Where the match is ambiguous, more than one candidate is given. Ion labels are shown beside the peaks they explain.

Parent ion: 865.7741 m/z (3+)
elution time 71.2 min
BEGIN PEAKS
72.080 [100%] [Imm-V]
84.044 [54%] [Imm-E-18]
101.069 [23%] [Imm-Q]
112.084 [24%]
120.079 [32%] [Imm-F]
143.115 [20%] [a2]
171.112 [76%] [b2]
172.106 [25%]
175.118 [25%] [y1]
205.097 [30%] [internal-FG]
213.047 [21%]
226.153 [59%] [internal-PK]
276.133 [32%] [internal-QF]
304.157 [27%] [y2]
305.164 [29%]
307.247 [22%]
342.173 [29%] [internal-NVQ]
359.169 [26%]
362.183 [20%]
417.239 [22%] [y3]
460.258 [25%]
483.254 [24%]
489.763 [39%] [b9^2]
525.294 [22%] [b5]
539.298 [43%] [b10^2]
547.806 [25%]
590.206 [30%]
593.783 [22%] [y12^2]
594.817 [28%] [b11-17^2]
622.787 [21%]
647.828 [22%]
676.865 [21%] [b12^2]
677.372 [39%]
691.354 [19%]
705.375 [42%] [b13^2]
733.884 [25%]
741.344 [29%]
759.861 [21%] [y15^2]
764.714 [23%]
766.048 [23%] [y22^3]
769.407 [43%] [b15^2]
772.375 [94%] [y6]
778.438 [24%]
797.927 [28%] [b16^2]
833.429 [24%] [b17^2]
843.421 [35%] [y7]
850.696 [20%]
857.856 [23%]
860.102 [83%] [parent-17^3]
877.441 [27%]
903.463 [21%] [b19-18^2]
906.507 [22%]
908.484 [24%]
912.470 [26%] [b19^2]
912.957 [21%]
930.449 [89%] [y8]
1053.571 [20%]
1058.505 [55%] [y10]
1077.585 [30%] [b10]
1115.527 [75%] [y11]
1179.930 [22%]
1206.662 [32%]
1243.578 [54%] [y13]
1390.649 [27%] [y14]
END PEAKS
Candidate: GLEPKPEINVQFGAGGASAPEELER
ID confidence: firm
Modified residues: none | Molecular formula: C113H179N31O39 | Calculated monoisotopic mass: 2594.2976 Da | Cleavages seen: 17 of 24 | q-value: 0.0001 | Protein match: Phosphosulfolactate synthase (HFX_5167, I3R9U1) | Position in protein: 141-165 | Stretches of unproven order: G1-L2, P4-K5, P6-N9, P20-E22

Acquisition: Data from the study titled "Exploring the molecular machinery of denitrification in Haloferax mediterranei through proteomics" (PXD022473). The sample derives from Haloferax mediterranei ATCC 33500. Sample details: strain: R-4 (ATCC 33500); material: membrane fraction (detergent micelles); genotype: wild type; treatment: anaerobic with 50 mM nitrate (denitrifying); time: 6 days anaerobic incubation; medium: 20% salt water with 0.5% yeast extract; extract: Triton X-100 solubilised membrane proteins; method: reversed-phase peptide LC, positive ESI QTOF, Auto MS/MS. The digest was prepared with trypsin. Frag. method: CID.